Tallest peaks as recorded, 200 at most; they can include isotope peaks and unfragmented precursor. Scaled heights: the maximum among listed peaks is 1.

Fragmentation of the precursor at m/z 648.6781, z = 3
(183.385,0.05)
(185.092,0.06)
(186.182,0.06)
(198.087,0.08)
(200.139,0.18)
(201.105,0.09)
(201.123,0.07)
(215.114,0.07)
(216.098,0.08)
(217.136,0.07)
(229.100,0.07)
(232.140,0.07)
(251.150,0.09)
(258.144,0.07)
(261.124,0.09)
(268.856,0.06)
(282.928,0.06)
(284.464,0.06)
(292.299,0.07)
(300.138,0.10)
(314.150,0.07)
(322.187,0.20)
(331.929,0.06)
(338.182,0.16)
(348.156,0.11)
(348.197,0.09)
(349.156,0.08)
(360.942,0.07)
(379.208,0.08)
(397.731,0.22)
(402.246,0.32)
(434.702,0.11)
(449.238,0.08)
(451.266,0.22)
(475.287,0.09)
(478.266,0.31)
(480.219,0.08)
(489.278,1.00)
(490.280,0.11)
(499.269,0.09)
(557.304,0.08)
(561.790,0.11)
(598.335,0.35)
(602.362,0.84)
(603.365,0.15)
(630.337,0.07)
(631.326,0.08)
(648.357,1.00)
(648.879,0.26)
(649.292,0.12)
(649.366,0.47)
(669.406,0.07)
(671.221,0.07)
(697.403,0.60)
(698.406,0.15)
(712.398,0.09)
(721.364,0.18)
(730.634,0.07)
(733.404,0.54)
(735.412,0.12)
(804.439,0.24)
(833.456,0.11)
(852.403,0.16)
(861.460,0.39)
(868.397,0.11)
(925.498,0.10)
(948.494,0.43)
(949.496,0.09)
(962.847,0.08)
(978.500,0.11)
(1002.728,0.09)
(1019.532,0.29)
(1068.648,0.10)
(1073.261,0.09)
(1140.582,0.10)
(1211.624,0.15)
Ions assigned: 232.140 y2+ +GR | 402.246 y4+ +GI | 489.278 y5+ +S | 602.362 y6+ +I | 733.404 y7+ +M | 804.439 y8+ +A | 861.460 y9+ +G | 948.494 y10+ +S | 1019.532 y11+ +A | 201.123 b2+ +VT | 338.182 b3+ +H | 451.266 b4+ +L | 598.335 b5+ +F | 697.403 b6+ +V | 397.731 b7++ +P | 925.498 b8+ +M | 1140.582 b11+ +ASG | 1211.624 b12+ +A | 215.114 y2-NH3+ | 561.790 b11-H2O++ | 669.406 a6+ | 198.087 int ASG-H2O | 201.105 int PM-CO | 216.098 int ASG | 229.100 int PM | 251.150 int HL | 258.144 int ISG | 300.138 int PMA | 499.269 int THLF | 490.280 y5+ isotope | 603.365 y6+ isotope | 698.406 b6+ isotope | 949.496 y10+ isotope
First choice: VTHLFVPMASGAMISGIGR (high, 99%)
PTMs: none
Calculated monoisotopic mass: 1943.0121 Da
Precursor error: +0.2 ppm
Bond coverage: 15 of 18
Species: Chlorobaculum tepidum
Precursor neutral mass: 1943.012 Da
Stretches of unproven order: V1-T2, G16-I17, G18-R19

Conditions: The sample comes from Chlorobaculum tepidum TLS. Sample conditions: material: whole cell lysate; time: 40 hours post incubation. Enzymatic digestion was performed using trypsin. MS2 fragmentation method: HCD.